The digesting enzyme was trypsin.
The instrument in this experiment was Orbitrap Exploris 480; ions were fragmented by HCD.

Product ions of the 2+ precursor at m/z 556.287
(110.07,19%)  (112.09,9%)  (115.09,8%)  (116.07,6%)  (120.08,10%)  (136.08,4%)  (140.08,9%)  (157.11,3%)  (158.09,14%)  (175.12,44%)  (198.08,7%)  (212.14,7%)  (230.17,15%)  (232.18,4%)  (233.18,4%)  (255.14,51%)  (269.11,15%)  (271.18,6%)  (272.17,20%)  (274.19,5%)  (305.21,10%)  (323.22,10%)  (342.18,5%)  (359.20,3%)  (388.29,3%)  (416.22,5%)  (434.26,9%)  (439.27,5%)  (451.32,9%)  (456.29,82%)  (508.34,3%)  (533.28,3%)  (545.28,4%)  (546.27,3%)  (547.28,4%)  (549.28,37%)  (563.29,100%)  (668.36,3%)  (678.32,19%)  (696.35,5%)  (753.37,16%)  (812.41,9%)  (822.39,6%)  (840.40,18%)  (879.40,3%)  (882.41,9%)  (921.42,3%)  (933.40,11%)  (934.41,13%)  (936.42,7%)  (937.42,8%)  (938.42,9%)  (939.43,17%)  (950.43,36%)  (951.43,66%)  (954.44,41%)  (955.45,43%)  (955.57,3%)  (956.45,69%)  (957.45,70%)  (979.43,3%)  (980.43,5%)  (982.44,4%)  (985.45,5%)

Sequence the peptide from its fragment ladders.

The precursor sits at m/z 556.287 with charge 2+, so the neutral mass is 1110.559 Da.

In the y series, reading runs from the C-terminus and begins at water plus a proton (19.018):
y1 175.12: +156.10 = R
y2 272.17: +97.05 = P
y3 359.20: +87.03 = S
y4 416.22: +57.02 = G
y5 563.29: +147.07 = F
y6 678.32: +115.03 = D
Last y ion to MH+: 433.25 = E with the terminal +304.21

With a proton (1.007) as the starting point, the b ladder from the N-terminus reads:
b1 434.26: +433.25 = E with the terminal +304.21
b2 549.28: +115.02 = D
b3 696.35: +147.07 = F
b4 753.37: +57.02 = G
b5 840.40: +87.03 = S
Gap from the last b ion to MH+ - H2O: 253.16 = a gap that may be P + R (this step gives no order)

Result: [TMTpro]-EDFGSPR, 1110.563 Da (calculated).

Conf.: 99%
Fragment assignments: immonium R-NH3 112.09, immonium F 120.08, y1-H2O 157.11, y1-NH3 158.09, y1 175.12, y2-NH3 255.14, y2 272.17, cleaved tag 305.21, y3-NH3 342.18, y3 359.20, y4 416.22, b1 434.26, y5-H2O 545.28, y5-NH3 546.27, precursor-H2O 2+ 547.28, b2 549.28, y5 563.29, a3 668.36, y6 678.32, b3 696.35, b4 753.37, a5 812.41, b5-H2O 822.39, b5 840.40